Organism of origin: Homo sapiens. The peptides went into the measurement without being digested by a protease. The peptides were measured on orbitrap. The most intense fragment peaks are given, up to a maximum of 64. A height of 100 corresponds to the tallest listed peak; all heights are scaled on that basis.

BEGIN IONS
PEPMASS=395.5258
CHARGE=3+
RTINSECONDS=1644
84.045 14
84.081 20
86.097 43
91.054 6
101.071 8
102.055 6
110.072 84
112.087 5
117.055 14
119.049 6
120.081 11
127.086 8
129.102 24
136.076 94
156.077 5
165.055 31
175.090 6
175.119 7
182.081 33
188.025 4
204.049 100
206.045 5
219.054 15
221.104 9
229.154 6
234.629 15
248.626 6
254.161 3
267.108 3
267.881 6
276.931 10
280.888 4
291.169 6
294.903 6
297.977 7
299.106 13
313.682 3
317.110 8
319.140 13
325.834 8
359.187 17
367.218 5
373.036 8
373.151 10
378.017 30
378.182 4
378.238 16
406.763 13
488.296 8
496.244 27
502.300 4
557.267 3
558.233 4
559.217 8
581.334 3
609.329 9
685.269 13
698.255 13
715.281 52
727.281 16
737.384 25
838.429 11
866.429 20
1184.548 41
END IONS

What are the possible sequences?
{"AMRHIQEHY": "99%"}

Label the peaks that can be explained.
84.045 imm(E-H2O), 86.097 imm(L/I), 101.071 imm(Q), 102.055 imm(E), 110.072 imm(H), 112.087 imm(R-NH3), 136.076 imm(Y), 175.090 a2, 182.081 y1, 248.626 b4++, 319.140 y2, 359.187 b3, 496.244 b4, 557.267 y8++, 558.233 y4-H2O, 559.217 y4-NH3, 581.334 a5, 609.329 b5, 737.384 b6, 838.429 a7, 866.429 b7

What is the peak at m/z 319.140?
Ion y2 is the peak at m/z 319.140: the last 2 residues (HY), charge 1+.

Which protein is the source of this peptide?
Galactokinase (GALK1, P51570), residues 364 to 372.

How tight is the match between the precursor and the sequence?
Theory gives m/z 395.5258; the error is then -0.1 ppm.